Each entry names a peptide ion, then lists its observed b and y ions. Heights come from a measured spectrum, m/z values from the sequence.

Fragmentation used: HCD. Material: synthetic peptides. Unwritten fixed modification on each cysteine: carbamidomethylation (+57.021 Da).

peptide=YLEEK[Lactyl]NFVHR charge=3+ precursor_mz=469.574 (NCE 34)
175.119/100 [y1]; 277.155/10 [b2]; 312.178/69 [y2];
411.246/45 [y3]; 436.741/11 [y6 2+]; 501.262/12 [y7 2+];
548.271/8 [b8 2+]; 558.315/37 [y4]; 565.783/9 [y8 2+];
672.358/49 [y5]; 735.356/7 [b5]; 872.474/31 [y6];
1001.516/20 [y7]

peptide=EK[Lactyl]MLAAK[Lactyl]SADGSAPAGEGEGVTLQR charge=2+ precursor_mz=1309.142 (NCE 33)
175.119/13 [y1]; 303.178/10 [y2]; 330.166/31 [b2];
416.262/11 [y3]; 461.206/39 [b3]; 517.309/19 [y4];
574.291/9 [b4]; 645.328/10 [b5]; 673.399/23 [y6];
716.365/10 [b6]; 859.463/28 [y8]; 988.506/4 [y9];
1045.527/20 [y10]; 1116.564/6 [y11]; 1213.617/100 [y12];
1284.654/29 [y13]; 1371.686/7 [y14]; 1428.708/47 [y15];
1543.735/16 [y16]; 1614.772/18 [y17]; 1701.804/35 [y18];
1901.920/13 [y19]; 1972.957/8 [y20]

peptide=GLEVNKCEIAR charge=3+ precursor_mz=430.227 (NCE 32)
171.113/100 [b2]; 175.119/15 [y1]; 246.156/7 [y2];
359.240/18 [y3]; 388.708/6 [y6 2+]; 401.200/1 [b7 2+];
445.729/7 [y7 2+]; 488.283/8 [y4]; 495.263/21 [y8 2+];
513.267/2 [b5]; 559.785/24 [y9 2+]; 641.362/1 [b6];
648.313/20 [y5]; 776.408/10 [y6]; 890.451/8 [y7]

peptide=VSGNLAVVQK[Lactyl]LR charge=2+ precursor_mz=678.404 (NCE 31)
175.119/69 [y1]; 187.108/15 [b2]; 288.203/7 [y2];
471.256/45 [b5]; 488.319/1 [y3]; 616.378/100 [y4];
715.446/29 [y5]; 814.515/31 [y6]; 885.552/50 [y7];
998.636/7 [y8]; 1169.700/10 [y10]

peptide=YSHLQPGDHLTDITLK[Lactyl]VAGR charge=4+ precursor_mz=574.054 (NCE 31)
175.119/28 [y1]; 232.140/26 [y2]; 251.103/6 [b2];
301.685/19 [y5 2+]; 303.178/67 [y3]; 358.227/9 [y6 2+];
388.162/9 [b3]; 392.193/4 [b7 2+]; 402.246/100 [y4];
408.751/1 [y7 2+]; 449.706/1 [b8 2+]; 501.246/26 [b4];
518.236/8 [b9 2+]; 526.923/3 [b14 3+]; 555.637/1 [y15 3+];
602.362/85 [y5]; 625.302/13 [b11 2+]; 629.304/27 [b5];
682.815/56 [b12 2+]; 698.401/1 [y12 2+]; 715.446/26 [y6];
726.357/10 [b6]; 739.357/18 [b13 2+]; 789.881/13 [b14 2+];
816.494/4 [y7]; 846.423/16 [b15 2+]; 898.405/1 [b8];
1035.464/1 [b9]; 1065.569/1 [y19 2+]; 1148.548/1 [b10];
1364.623/2 [b12]